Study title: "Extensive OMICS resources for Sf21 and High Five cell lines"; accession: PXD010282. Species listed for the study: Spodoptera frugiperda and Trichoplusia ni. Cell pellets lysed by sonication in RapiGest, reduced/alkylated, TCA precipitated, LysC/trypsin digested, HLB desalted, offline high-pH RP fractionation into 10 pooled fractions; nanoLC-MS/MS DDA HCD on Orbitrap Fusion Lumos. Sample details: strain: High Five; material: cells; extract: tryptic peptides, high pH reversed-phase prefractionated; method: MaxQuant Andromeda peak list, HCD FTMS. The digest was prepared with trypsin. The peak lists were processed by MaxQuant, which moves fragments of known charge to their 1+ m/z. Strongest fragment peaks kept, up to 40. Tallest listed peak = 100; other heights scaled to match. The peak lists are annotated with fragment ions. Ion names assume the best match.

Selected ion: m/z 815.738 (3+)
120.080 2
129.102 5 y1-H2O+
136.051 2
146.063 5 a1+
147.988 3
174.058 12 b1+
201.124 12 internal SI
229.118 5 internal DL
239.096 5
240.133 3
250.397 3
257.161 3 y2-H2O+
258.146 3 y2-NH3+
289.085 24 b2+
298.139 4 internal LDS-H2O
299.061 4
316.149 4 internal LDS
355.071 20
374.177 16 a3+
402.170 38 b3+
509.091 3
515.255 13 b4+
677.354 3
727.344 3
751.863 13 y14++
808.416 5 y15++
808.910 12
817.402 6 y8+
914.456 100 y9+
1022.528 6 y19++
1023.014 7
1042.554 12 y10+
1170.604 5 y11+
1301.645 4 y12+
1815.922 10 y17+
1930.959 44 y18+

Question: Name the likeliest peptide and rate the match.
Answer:
#1 [+42.0106]-MDLLDSILNSMQKPPSASEAQK	0.99

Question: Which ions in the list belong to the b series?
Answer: b1, b2, b3 and b4.

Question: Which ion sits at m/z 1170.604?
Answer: At m/z 1170.604 the ion is y11+, which denotes the last 11 residues (QKPPSASEAQK), charge 1+.

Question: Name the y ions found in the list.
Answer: y8, y9, y10, y11, y12, y14, y15, y17, y18 and y19.

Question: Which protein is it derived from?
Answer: Sperm-associated antigen 7 homolog (LOC118272548, A0A9R0D9B5, Spodoptera frugiperda), residues 1 to 22 (shared; other genes: 1).